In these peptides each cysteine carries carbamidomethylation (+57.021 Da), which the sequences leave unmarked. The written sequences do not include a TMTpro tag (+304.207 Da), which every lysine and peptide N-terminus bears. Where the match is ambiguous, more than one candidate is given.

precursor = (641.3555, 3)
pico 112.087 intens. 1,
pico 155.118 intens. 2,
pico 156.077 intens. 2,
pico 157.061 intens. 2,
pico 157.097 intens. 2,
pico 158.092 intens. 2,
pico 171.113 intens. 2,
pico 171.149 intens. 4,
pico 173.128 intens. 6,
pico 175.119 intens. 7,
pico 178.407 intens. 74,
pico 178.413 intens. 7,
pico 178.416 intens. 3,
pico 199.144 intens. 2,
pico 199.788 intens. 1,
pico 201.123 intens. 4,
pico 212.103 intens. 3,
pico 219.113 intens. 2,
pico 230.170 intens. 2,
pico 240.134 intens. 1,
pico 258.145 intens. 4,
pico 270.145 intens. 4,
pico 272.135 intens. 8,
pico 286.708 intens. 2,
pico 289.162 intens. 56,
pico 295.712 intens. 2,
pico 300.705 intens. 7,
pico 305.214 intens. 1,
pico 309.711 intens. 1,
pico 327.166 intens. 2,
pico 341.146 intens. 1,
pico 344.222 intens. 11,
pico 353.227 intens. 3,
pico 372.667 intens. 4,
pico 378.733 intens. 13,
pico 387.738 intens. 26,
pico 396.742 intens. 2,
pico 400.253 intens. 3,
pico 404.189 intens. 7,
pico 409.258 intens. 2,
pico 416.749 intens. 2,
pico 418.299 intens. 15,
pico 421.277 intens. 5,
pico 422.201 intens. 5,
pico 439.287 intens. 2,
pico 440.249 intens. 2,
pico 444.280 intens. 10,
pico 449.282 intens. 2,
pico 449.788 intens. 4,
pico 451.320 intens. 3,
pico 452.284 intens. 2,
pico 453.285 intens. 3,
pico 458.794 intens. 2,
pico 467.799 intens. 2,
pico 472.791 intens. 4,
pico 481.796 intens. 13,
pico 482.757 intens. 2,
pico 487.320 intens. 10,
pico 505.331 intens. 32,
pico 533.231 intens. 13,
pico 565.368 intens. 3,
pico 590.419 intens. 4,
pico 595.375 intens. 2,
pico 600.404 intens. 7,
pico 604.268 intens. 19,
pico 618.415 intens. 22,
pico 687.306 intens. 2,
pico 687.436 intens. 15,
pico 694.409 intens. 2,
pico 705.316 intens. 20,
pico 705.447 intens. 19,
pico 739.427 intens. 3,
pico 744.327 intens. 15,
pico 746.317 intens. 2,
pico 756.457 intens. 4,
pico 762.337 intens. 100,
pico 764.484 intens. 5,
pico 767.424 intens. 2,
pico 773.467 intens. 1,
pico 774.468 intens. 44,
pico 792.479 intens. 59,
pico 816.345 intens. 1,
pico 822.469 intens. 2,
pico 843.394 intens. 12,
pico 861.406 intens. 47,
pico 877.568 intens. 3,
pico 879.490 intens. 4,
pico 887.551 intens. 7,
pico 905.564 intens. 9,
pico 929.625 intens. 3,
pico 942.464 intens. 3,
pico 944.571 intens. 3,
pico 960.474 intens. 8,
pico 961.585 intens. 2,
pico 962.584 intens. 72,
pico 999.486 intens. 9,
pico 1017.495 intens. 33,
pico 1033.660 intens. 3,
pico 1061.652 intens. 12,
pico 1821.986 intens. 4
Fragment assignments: 175.119 -> y1 | 289.162 -> y2 | 404.189 -> y3 | 533.231 -> y4 | 604.268 -> y5 | 705.316 -> y6 | 762.337 -> y7 | 861.406 -> y8 | 960.474 -> y9 | 1017.495 -> y10 | 418.299 -> b1 | 505.331 -> b2 | 618.415 -> b3 | 705.447 -> b4 | 792.479 -> b5 | 905.564 -> b6 | 962.584 -> b7 | 1061.652 -> b8 | 158.092 -> y1-NH3 | 272.135 -> y2-NH3 | 687.306 -> y6-H2O | 744.327 -> y7-H2O | 372.667 -> y7-H2O(2+) | 843.394 -> y8-H2O | 422.201 -> y8-H2O(2+) | 942.464 -> y9-H2O | 999.486 -> y10-H2O | 487.320 -> b2-H2O | 600.404 -> b3-H2O | 687.436 -> b4-H2O | 774.468 -> b5-H2O | 887.551 -> b6-H2O | 944.571 -> b7-H2O | 590.419 -> a3 | 764.484 -> a5 | 877.568 -> a6 | 1033.660 -> a8 | 157.097 -> internal-GV | 171.113 -> internal-IG | 171.149 -> internal-VV-CO | 173.128 -> internal-SI-CO | 199.144 -> internal-VV | 201.123 -> internal-SI | 240.134 -> internal-SIG-H2O | 258.145 -> internal-SIG | 112.087 -> imm R-NH3 | 305.214 -> tag ion
Putative IDs:
* LSISSIGVVGTAEDNR - 99%
Modified residues: only the fixed ones | Calculated mass: 1921.0441 Da | Error: +0.3 ppm | Bonds covered: 15 of 15 | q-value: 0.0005 | Neutral mass: 1921.045 Da | Stretches of unproven order: none

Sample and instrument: This sample is of Homo sapiens origin. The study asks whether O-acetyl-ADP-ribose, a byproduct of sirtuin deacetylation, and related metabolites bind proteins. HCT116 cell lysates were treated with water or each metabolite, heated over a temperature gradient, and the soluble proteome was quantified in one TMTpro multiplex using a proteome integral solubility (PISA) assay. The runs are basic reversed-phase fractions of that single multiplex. Sample conditions: strain: HCT116; material: cell lysate; extract: soluble fraction after 48-58 °C heat gradient; multiplexed treatments: water control, O-acetyl-ADP-ribose, ADP-ribose, nicotinamide, NAD, AMP (1 mM each). Proteins were digested with trypsin. Spectra were acquired by HCD fragmentation; the instrument was Orbitrap Fusion Lumos.